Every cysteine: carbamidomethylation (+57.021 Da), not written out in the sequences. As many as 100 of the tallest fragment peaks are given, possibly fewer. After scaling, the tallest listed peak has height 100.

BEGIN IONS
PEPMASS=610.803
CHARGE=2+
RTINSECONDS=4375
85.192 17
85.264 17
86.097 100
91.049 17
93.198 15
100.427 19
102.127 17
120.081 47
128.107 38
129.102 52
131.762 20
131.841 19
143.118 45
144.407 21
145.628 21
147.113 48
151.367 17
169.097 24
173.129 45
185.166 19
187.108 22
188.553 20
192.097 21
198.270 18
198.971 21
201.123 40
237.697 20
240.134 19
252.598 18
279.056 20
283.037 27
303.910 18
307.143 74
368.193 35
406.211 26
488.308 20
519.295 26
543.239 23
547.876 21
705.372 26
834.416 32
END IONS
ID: VTGEEWLVCK
Confidence: almost certain, 99%
Explained intensity: 42%
Source protein: Major vault protein (MVP, A0A671WGR6)
Location: 204-213
Order taken from the database: V1-T2, G3-E4
Peak labels: 86.097 is imm. L/I; 307.143 is y2; 129.102 is y1-H2O; 147.113 is y1; 173.129 is a2; 201.123 is b2; 834.416 is y6; 705.372 is y5; 406.211 is y3; 519.295 is y4; 240.134 is b3-H2O

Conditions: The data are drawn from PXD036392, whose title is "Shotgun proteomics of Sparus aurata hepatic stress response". The biological source of the sample is Sparus aurata. The sample: material: liver; trial: net handling; time: 45 days. The protease here was trypsin. Analysis was carried out on Q Exactive.